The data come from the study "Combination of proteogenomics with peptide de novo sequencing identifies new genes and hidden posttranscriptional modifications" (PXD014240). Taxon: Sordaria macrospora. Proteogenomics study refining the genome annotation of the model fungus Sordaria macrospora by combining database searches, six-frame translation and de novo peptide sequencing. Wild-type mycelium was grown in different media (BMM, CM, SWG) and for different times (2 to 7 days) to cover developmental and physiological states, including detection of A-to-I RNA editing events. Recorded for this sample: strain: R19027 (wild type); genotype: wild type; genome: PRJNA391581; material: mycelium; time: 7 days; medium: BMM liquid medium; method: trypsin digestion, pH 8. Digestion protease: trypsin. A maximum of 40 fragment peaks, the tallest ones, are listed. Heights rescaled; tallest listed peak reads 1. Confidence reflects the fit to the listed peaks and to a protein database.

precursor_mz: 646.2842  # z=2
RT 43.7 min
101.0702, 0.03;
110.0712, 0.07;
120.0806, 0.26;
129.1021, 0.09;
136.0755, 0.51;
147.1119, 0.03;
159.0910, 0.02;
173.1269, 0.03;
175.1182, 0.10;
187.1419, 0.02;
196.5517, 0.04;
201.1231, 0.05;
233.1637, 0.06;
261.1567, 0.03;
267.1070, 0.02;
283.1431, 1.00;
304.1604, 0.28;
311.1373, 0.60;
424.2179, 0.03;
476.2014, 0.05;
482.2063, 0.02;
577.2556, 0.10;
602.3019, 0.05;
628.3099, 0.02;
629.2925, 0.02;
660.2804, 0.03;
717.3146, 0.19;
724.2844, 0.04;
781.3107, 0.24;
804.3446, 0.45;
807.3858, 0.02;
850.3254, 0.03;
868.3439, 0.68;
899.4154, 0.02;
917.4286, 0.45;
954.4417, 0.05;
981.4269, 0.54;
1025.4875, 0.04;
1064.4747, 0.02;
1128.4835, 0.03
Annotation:
175.1182: y1
304.1604: y2
577.2556: y5
724.2844: y6
781.3107: y7
868.3439: y8
981.4269: y9
1128.4835: y10
311.1373: b2
424.2179: b3
717.3146: y7-CH4SO
804.3446: y8-CH4SO
850.3254: y8-H2O
917.4286: y9-CH4SO
482.2063: y9-H2O++
283.1431: a2
173.1269: int. LS-CO
201.1231: int. LS
233.1637: int. FL-CO
261.1567: int. FL
120.0806: immonium F
136.0755: immonium Y
ID: YFLSGM(+15.99)TGDER (very strong)
Modifications: oxidation on M6; Chemical formula: C55H82N14O20S; Calculated monoisotopic mass: 1290.5551 Da; Precursor mass error: -0.9 ppm; Backbone bonds with an ion: 8 of 10; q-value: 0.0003; From protein: 7alpha-cephem-methoxylase P8 chain (SMACR_02342, A0A8S8ZXA4); Species: Sordaria macrospora; Neutral mass: 1290.554 Da; Specificity: one end was not made by the enzyme; Order not shown by the fragments: T7-D9